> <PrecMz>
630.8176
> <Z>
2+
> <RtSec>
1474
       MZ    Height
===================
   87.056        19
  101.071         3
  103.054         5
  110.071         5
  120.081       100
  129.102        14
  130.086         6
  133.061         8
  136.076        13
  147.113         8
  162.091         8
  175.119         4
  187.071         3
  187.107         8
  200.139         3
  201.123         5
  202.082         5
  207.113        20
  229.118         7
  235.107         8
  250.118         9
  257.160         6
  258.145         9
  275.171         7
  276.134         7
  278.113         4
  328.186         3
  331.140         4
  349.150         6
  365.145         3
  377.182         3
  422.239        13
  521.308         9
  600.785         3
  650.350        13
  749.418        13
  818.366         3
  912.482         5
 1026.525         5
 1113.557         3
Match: FSNYVEVFQK
Conf.: 0.99
Next best: none found
Mods: none | Calculated monoisotopic mass: 1259.6186 Da | Share of listed intensity explained: 87% | Bond coverage: 9 of 9 | Protein match: Binding-protein-dependent transport systems inner membrane component (Cthe_1018, A3DE71) | Measured neutral mass: 1259.621 Da | Residues whose order the peaks leave open: none
Identified fragments:
ion	m/z
y(1)+	147.113
y(2)+	275.171
y(3)+	422.239
y(4)+	521.308
y(5)+	650.350
y(6)+	749.418
y(7)+	912.482
y(8)+	1026.525
y(9)+	1113.557
b(2)+	235.107
b(3)+	349.150
y(1)-H2O+	129.102
y(1)-NH3+	130.086
y(2)-H2O+	257.160
y(2)-NH3+	258.145
b(3)-H2O+	331.140
a(2)+	207.113
internal VE-CO	201.123
internal SN	202.082
internal VE	229.118
internal NY-CO	250.118
internal FQ	276.134
internal NY	278.113
internal VEV	328.186
internal SNY	365.145
internal NYV	377.182
imm N	87.056
imm Q	101.071
imm F	120.081
imm Y	136.076

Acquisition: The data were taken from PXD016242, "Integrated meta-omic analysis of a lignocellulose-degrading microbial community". Proteins were proteolysed with trypsin. The measurements used Q Exactive as the mass spectrometer and HCD for fragmentation.